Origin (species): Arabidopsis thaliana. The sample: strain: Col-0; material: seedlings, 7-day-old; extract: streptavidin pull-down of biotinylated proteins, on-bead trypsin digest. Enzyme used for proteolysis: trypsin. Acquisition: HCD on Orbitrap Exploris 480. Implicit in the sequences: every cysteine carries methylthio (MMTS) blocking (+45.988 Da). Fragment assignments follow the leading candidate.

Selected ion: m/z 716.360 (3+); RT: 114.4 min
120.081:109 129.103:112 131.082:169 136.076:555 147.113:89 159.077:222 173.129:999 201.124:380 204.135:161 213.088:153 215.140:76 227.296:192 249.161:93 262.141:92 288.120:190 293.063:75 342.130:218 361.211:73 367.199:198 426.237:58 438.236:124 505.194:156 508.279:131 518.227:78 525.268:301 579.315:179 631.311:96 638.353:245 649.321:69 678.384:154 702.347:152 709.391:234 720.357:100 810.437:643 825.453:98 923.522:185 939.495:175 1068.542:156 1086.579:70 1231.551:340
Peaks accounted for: 147.113 -> y1; 204.135 -> y2; 367.199 -> y3; 438.236 -> y4; 525.268 -> y5; 638.353 -> y6; 709.391 -> y7; 810.437 -> y8; 923.522 -> y9; 1086.579 -> y10; 159.077 -> b2; 288.120 -> b3; 649.321 -> b6; 720.357 -> b7; 129.103 -> y1-H2O; 518.227 -> b5-H2O; 631.311 -> b6-H2O; 702.347 -> b7-H2O; 131.082 -> a2; 173.129 -> internal-LS-CO; 201.124 -> internal-LS; 213.088 -> internal-PD; 215.140 -> internal-TL; 342.130 -> internal-PDE; 505.194 -> internal-PDEY; 120.081 -> imm. F; 136.076 -> imm. Y
Peptide matches:
1. SAEFTLAPDEYITALSAYGK: probable
PTMs: none | Elemental formula: C98H147N21O33 | Explained intensity: 77% | Bond coverage: 14 of 19 | Observed mass: 2146.058 Da | Residues whose order the peaks leave open: S1-A2, F4-L6, P8-E10